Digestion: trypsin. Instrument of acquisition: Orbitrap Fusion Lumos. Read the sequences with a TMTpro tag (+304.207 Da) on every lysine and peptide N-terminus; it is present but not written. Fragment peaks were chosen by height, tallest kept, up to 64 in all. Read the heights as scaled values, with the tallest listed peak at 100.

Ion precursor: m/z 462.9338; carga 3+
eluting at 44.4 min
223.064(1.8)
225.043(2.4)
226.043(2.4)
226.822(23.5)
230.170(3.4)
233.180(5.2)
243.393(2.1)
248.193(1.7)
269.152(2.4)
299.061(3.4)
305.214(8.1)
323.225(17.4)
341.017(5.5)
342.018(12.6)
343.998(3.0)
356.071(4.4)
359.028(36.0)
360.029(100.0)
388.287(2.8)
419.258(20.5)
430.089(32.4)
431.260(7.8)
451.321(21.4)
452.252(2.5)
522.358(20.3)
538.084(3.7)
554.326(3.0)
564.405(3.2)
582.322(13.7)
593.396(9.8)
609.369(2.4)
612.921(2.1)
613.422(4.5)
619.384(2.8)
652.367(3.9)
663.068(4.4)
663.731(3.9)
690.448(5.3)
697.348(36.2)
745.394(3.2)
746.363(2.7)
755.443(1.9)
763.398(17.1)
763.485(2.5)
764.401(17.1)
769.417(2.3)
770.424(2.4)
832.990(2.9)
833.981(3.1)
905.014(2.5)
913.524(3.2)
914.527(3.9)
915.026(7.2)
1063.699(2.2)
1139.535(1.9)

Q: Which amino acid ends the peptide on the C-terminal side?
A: The residue is lysine (K).

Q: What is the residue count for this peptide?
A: Residue count: 7.

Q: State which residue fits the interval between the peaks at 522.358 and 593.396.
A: The difference is 71.038, which corresponds to alanine (A), residue mass 71.037.

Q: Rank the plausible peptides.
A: NYDPAAK (confidence 0.99)

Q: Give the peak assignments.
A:
| m/z | ion |
|---|---|
| 451.321 | y1 +K |
| 522.358 | y2 +A |
| 593.396 | y3 +A |
| 690.448 | y4 +P |
| 419.258 | b1 +N |
| 582.322 | b2 +Y |
| 697.348 | b3 +D |
| 554.326 | a2 |
| 305.214 | intact tag |